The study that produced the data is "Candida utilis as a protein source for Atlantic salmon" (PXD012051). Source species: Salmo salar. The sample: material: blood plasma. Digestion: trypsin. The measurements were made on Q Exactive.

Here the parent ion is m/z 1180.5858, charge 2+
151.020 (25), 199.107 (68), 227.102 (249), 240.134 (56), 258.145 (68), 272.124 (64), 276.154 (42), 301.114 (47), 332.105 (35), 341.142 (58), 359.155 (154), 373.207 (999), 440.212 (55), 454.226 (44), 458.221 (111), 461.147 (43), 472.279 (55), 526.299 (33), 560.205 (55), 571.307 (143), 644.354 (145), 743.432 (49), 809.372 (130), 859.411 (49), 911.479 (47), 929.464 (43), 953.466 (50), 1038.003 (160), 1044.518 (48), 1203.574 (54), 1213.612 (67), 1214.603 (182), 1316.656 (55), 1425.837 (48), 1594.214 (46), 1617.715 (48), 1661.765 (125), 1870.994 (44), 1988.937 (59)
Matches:
1. VSAEALKTEDLC[Carbamidomethyl]GNEVATVPEK | 0.99
PTMs: carbamidomethylation on C12
Elemental formula: C99H166N26O38S
Error: -0.3 ppm
Measured neutral mass: 2359.157 Da
Fragment matches:
151.020 25 ?
199.107 68 int PE-CO
227.102 249 int PE
240.134 56 b3-H2O
258.145 68 b3
272.124 64 int AEA
276.154 42 y2
301.114 47 int GNE
332.105 35 ?
341.142 58 ?
359.155 154 int SAEA
373.207 999 y3
440.212 55 b5-H2O
454.226 44 ?
458.221 111 b5
461.147 43 int C[Carbamidomethyl]GNE
472.279 55 y4
526.299 33 ?
560.205 55 ?
571.307 143 b6
644.354 145 y6
743.432 49 y7
809.372 130 b15^2
859.411 49 ?
911.479 47 b9-H2O
929.464 43 ?
953.466 50 ?
1038.003 160 ?
1044.518 48 b10
1203.574 54 y11
1213.612 67 ?
1214.603 182 ?
1316.656 55 y12
1425.837 48 ?
1594.214 46 ?
1617.715 48 b15
1661.765 125 y15
1870.994 44 ?
1988.937 59 ?